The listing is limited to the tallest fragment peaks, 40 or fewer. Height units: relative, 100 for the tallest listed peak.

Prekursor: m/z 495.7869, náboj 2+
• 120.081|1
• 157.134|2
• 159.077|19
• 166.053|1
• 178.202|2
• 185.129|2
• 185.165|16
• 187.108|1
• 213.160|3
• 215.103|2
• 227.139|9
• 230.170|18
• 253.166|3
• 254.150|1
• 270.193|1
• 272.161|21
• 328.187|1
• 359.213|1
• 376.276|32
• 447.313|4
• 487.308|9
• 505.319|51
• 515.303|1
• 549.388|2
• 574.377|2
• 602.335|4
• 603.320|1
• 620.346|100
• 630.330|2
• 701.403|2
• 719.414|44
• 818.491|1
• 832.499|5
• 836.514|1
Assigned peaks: 376.276 [y1+ +K[TMT6plex]]; 505.319 [y2+ +E]; 620.346 [y3+ +D]; 719.414 [y4+ +V]; 832.499 [y5+ +L]; 159.077 [b2+ +SA]; 272.161 [b3+ +L]; 487.308 [y2-H2O+]; 602.335 [y3-H2O+]; 603.320 [y3-NH3+]; 701.403 [y4-H2O+]; 254.150 [b3-H2O+]; 157.134 [internal AL-CO]; 185.129 [internal AL]; 185.165 [internal LV-CO]; 187.108 [internal VD-CO]; 213.160 [internal LV]; 215.103 [internal VD]; 328.187 [internal LVD]; 230.170 [tag ion]
Possible sequences:
* SALVDEK[TMT6plex] (secure)
Mods: a TMT 6/10/11-plex tag on K7
Formula: C40[13C]4H76N9[15N]O15
Theoretical neutral mass: 989.5596 Da
Share of listed intensity explained: 91%
Cleavages seen: 5 of 6
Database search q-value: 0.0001
Protein: Glutaredoxin-related protein 5, mitochondrial (Glrx5, Q80Y14)
Protein positions: 141-147
Organism: Mus musculus
Observed mass: 989.559 Da

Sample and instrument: Origin (species): Mus musculus. Proteolysis: trypsin. The measurements used Orbitrap Fusion Lumos as the mass spectrometer and HCD for fragmentation.